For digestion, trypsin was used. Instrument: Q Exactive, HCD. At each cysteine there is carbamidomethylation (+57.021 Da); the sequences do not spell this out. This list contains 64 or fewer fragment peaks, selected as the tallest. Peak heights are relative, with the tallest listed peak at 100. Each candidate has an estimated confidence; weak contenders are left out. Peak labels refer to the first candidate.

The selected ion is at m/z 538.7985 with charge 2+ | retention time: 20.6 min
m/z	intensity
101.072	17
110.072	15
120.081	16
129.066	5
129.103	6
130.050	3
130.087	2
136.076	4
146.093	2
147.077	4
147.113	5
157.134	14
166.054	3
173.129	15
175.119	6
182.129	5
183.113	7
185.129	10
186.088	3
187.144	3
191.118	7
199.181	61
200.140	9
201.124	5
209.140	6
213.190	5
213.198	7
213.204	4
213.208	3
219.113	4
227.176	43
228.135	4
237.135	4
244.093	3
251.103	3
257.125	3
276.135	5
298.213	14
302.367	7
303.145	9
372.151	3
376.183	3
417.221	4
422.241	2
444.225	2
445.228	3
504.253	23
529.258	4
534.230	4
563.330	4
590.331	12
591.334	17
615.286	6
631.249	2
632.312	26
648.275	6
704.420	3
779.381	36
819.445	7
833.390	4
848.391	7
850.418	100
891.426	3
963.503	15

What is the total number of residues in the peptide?
Residue count: 9.

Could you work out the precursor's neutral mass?
Taking the proton mass 1.00728 off the m/z and then multiplying by 2 gives 1075.582 Da.

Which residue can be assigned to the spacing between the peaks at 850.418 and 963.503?
The difference is 113.085, which corresponds to leucine or isoleucine (L/I), residue mass 113.084.

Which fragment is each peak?
y1 175.119; y3 417.221; y4 504.253; y5 632.312; y6 779.381; y7 850.418; y8 963.503; b2 227.176; b3 298.213; y5-NH3 615.286; y7-NH3 833.390; a2 199.181; LA-CO internal 157.134; LA internal 185.129; AF-CO internal 191.118; AF internal 219.113; FQ internal 276.135; immonium Q 101.072; immonium F 120.081

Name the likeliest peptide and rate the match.
ILAFQSNQR
Conf.: 99%

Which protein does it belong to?
Autotransporter outer membrane beta-barrel domain-containing protein (JBK99_00990, A0AAN5PZF5), residues 212 to 220; it is shared, with other genes numbering 3.

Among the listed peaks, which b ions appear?
b2 and b3.

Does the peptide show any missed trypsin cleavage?
Missed cleavages: none.